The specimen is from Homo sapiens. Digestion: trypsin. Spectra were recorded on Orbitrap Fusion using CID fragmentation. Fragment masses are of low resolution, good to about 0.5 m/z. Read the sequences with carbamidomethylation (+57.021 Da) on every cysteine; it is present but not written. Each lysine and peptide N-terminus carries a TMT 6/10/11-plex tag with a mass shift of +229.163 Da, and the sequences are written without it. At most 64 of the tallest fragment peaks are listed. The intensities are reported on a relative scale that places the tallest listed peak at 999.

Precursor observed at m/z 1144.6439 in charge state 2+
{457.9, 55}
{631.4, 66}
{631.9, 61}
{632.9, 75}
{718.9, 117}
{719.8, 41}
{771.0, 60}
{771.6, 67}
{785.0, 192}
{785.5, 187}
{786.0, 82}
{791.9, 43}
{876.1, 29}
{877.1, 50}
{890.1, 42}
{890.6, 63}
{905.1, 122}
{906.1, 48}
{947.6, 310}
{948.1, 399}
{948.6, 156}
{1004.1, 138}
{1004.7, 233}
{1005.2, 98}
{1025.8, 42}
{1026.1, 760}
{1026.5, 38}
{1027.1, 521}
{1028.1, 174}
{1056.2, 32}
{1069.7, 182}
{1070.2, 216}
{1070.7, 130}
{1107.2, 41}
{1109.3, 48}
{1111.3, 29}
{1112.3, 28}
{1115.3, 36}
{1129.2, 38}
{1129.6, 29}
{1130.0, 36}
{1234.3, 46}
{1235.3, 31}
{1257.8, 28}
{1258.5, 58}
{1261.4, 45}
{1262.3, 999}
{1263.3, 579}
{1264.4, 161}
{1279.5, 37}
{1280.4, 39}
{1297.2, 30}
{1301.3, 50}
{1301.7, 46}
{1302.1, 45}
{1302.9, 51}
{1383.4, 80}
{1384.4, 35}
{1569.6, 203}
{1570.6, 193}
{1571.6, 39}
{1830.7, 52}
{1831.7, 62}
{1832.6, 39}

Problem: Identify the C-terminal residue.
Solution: M = methionine.

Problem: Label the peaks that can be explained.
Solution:
- 718.9: y6
- 1026.1: y9 +PPI
- 1383.4: y10 +K
- 1830.7: y14
- 457.9: b2 +LD
- 791.9: b5 +GNY
- 905.1: b6 +L
- 1262.3: b7 +K
- 1569.6: b10 +PPI
- 785.0: b10²⁺
- 948.1: b13²⁺ +PLD
- 1004.7: b14²⁺ +L
- 1070.2: b15²⁺ +M
- 877.1: a6
- 1234.3: a7
- 719.8: y6 M+1
- 906.1: b6 M+1
- 1263.3: b7 M+1
- 1384.4: y10 M+1
- 1570.6: b10 M+1
- 1831.7: y14 M+1

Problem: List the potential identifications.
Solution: LDGNYLKPPIPLDLMM
Match confidence: very strong
Not ruled out: n/a

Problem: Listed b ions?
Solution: b2, b5, b6, b7, b10, b13, b14 and b15.

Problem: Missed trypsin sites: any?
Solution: None present.

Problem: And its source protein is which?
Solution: Prolargin (PRELP, P51888), residues 357 to 372.